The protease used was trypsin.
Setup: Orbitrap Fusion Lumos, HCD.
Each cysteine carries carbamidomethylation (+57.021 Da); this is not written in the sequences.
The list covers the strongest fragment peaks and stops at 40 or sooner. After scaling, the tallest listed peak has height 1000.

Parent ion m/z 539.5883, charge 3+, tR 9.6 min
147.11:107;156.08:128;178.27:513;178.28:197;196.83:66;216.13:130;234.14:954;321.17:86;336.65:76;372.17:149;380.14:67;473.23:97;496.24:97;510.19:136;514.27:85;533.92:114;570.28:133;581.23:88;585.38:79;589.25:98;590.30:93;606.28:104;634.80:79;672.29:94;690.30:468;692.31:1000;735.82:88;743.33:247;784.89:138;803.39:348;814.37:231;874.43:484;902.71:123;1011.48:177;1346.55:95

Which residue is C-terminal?
Lysine, symbol K.

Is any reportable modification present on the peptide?
No, none to report.

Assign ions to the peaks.
b12²⁺: 692.31
y2: 234.14
b8: 874.43
b6: 690.30
b7: 803.39
y6: 743.33
y7: 814.37
b9: 1011.48
y6²⁺: 372.17
internal HQED: 510.19
b10²⁺: 570.28
y2-H2O: 216.13
precursor-NH3³⁺: 533.92
y1: 147.11
y5: 606.28
b5: 589.25
b6-H2O: 672.29
b13²⁺: 735.82
b11²⁺: 634.80
b6-H2O²⁺: 336.65

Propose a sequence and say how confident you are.
1. SREESTIAHQEDSK	99%

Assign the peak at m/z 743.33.
The signal at m/z 743.33 is annotated y6: the last 6 residues (HQEDSK), charge 1+.

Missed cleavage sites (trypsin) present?
Yes: after R2 (1 in all).

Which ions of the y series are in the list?
y1, y2, y5, y6 and y7.